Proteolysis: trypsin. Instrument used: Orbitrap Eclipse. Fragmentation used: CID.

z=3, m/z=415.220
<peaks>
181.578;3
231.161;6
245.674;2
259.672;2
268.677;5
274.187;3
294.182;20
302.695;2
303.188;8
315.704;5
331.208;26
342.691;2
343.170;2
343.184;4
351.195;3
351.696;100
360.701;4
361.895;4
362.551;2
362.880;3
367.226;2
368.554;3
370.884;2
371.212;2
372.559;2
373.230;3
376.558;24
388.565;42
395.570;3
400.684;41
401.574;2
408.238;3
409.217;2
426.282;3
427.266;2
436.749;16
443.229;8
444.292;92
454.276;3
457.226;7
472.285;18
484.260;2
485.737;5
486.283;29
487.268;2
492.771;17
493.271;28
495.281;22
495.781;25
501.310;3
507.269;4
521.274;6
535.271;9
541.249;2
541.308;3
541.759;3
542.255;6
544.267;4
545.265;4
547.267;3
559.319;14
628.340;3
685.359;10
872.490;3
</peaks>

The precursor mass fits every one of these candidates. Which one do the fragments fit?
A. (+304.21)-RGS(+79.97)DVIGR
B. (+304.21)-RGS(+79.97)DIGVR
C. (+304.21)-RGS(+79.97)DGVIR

(B)
b and y ion matches: 7 for A, 11 for B and 7 for C.

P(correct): 0.99
Labelled peaks: 351.696 -> b4-H3PO4²⁺, 444.292 -> y4, 400.684 -> b4²⁺, 486.283 -> b7-H3PO4²⁺, 331.208 -> y3, 294.182 -> b3-H3PO4²⁺, 436.749 -> b6-H3PO4²⁺, 559.319 -> y5, 685.359 -> y7-H3PO4, 535.271 -> b7²⁺, 457.226 -> b5²⁺, 231.161 -> b1²⁺, 485.737 -> b6²⁺, 343.184 -> y7-H3PO4²⁺, 628.340 -> y6-H3PO4, 408.238 -> b5-H3PO4²⁺, 501.310 -> b2-NH3, 274.187 -> y2, 872.490 -> b6-H3PO4, 426.282 -> y4-H2O, 541.308 -> y5-H2O, 343.170 -> b3²⁺, 409.217 -> p-H2O³⁺, 259.672 -> b2²⁺, 427.266 -> y4-NH3